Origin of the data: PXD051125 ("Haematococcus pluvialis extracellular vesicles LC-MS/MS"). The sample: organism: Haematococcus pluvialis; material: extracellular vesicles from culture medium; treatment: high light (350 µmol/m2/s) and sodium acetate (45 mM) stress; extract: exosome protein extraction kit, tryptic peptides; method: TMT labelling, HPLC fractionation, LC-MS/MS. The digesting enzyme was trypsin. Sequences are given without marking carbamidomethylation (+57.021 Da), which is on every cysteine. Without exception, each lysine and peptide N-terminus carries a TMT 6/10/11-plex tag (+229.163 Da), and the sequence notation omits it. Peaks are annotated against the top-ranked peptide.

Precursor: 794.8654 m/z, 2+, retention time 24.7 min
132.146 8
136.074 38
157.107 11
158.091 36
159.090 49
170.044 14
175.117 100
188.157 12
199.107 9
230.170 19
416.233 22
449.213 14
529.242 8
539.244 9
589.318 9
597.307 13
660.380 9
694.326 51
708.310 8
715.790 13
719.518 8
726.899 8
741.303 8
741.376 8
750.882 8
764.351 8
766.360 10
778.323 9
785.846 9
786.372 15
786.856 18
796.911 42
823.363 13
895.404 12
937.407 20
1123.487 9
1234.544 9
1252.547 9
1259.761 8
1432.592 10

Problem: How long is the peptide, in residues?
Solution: 10 residues in total.

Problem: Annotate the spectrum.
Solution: 175.117 (y_1+), 766.360 (y_5+), 895.404 (y_6+), 416.233 (b_2+), 694.326 (b_4+), 823.363 (b_5+), 937.407 (b_6+), 1123.487 (b_7+), 157.107 (y_1-H2O+), 158.091 (y_1-NH3+), 449.213 (y_3-NH3+), 136.074 (imm(Y)), 159.090 (imm(W)), 230.170 (intact tag)

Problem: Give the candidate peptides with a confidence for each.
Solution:
1) GEYDENWQYR	99%

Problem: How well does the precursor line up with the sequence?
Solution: Calculated m/z: 794.8651; error: +0.4 ppm.